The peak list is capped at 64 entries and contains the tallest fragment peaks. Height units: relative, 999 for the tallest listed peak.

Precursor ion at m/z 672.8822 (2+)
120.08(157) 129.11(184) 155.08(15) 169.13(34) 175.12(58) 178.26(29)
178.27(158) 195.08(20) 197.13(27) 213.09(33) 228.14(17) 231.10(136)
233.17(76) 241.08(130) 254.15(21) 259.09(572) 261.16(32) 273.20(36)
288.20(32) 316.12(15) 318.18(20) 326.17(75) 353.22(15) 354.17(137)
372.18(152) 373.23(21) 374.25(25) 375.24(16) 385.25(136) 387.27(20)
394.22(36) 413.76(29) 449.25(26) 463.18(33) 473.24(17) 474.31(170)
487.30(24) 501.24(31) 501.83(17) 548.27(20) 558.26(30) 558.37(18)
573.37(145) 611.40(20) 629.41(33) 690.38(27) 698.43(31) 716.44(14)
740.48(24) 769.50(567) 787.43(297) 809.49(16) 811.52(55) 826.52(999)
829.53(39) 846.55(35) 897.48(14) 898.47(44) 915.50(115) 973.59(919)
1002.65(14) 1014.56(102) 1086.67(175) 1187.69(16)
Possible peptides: {"EEIFGPVVSVIR": 0.99}
Chemical formula: C62H101N15O18
Precursor mass error: +3.7 ppm
Backbone bonds with an ion: 9 of 11
Neutral mass: 1343.750 Da
Residues the ladder does not order: P6-V7
Annotation: 120.08 is immonium F; 155.08 is internal-GP; 169.13 is internal-PV-CO; 175.12 is y1; 197.13 is internal-PV; 231.10 is a2; 233.17 is internal-IF-CO; 241.08 is b2-H2O; 254.15 is internal-GPV; 259.09 is b2; 261.16 is internal-IF; 288.20 is y2; 318.18 is internal-IFG; 353.22 is internal-GPVV; 354.17 is b3-H2O; 372.18 is b3; 385.25 is y7(2+); 387.27 is y3; 413.76 is y8(2+); 474.31 is y4; 487.30 is y9(2+); 501.24 is b4-H2O; 558.26 is b5-H2O; 573.37 is y5; 769.50 is y7; 809.49 is y8-NH3; 826.52 is y8; 973.59 is y9; 1086.67 is y10

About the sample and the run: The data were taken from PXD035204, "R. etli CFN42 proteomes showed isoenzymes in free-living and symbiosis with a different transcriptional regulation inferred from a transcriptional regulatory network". The biological material was derived from Rhizobium etli CFN 42. Recorded for this sample: strain: CFN42; material: bacteroids from root nodules; setting: symbiosis with Phaseolus vulgaris; time: 18 days post-inoculation. The peptides come from proteins digested with trypsin. Instrument used: LTQ. Fragmentation used: HCD.